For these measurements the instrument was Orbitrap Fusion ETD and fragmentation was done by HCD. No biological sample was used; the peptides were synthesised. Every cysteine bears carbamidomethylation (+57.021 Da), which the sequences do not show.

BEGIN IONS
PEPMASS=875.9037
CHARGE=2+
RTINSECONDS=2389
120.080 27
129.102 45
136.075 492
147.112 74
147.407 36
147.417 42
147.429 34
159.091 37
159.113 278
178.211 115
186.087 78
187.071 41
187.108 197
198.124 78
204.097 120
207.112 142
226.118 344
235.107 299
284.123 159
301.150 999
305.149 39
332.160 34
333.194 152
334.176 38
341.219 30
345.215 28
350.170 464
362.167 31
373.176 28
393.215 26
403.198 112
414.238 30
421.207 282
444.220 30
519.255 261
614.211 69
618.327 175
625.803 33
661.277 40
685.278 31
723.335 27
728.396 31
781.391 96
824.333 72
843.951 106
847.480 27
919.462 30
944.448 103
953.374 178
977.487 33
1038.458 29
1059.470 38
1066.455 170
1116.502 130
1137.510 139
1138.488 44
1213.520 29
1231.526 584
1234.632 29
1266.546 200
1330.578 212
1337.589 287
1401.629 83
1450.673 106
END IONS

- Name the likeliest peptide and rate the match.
  SYLCHYELAEALPQG
Confidence in the match: fairly high

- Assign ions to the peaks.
  m/z 204.097: y2
m/z 301.150: y3
m/z 414.238: y4
m/z 661.277: b5
m/z 824.333: b6
m/z 953.374: b7
m/z 1066.455: b8
m/z 1137.510: b9
m/z 1266.546: b10
m/z 1337.589: b11
m/z 1450.673: b12
m/z 186.087: y2-18
m/z 187.071: y2-17
m/z 284.123: y3-17
m/z 781.391: y8-17
m/z 1038.458: a8
m/z 136.075: immonium Y

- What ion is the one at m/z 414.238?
  That's y4 at m/z 414.238, in other words the last 4 residues (LPQG), charge 1+.